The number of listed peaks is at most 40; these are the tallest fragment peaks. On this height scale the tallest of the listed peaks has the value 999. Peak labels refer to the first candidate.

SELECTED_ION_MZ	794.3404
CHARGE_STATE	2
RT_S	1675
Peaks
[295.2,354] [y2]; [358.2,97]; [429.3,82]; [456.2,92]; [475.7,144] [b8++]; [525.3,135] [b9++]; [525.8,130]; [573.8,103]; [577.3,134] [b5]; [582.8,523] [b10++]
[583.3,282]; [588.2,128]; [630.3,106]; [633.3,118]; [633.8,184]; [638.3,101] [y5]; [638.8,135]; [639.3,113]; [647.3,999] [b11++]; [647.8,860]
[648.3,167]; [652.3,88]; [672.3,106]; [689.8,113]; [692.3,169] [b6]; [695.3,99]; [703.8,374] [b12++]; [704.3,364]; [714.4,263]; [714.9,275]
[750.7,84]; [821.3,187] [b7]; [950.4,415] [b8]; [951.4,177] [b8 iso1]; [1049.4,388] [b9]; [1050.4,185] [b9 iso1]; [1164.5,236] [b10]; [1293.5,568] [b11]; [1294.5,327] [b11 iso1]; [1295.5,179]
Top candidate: GDRFTDEEVDELY
P(correct): 0.99
Lower-ranked matches: nothing close
Modified residues: none
Chemical formula: C68H98N16O28
Calculated mass: 1586.6736 Da
Share of listed intensity explained: 56%
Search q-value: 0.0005
Termini: one end was not made by the enzyme
Order not shown by the fragments: G1-T5

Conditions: Organism(s): Homo sapiens. Sample conditions: material: neural retina; clinical group: healthy (no visual impairment). Proteins were subjected to digestion with chymotrypsin. The mass spectrometer was timsTOF Pro 2. Fragment m/z values are accurate only to about 0.5.